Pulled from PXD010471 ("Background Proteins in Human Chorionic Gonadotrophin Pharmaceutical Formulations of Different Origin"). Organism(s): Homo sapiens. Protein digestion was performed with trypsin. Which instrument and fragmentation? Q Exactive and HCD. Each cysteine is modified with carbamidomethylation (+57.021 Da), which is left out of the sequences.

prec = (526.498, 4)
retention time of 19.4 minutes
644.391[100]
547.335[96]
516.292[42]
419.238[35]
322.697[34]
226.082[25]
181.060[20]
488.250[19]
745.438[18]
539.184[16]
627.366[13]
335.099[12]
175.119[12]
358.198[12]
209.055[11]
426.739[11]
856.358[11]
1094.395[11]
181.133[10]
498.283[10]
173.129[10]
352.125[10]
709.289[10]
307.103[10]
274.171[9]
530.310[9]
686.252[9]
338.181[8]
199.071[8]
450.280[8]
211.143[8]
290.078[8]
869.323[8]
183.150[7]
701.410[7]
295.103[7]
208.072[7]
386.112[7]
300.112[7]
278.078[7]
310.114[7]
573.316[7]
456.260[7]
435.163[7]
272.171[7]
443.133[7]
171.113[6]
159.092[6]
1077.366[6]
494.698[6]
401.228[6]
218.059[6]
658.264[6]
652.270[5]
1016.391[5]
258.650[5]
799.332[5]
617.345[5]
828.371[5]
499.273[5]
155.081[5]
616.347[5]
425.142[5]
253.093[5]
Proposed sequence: ENCGLNDHGDFVTPPFRK, toss-up
Neutral mass: 2101.963 Da
Fragment ions: y3 (450.280), y4 (547.335), y4^2 (274.171), y5 (644.391), y5^2 (322.697), y6 (745.438), y4-NH3 (530.310), y5-NH3 (627.366), y10-H2O^2 (573.316), b2-H2O (226.082), b3-H2O (386.112), b4-H2O (443.133), b10-H2O (1094.395), int GL (171.113), int CG (218.059), int DH (253.093), int DHG (310.114), int PFR (401.228), int DHGD (425.142), int PPFR (498.283)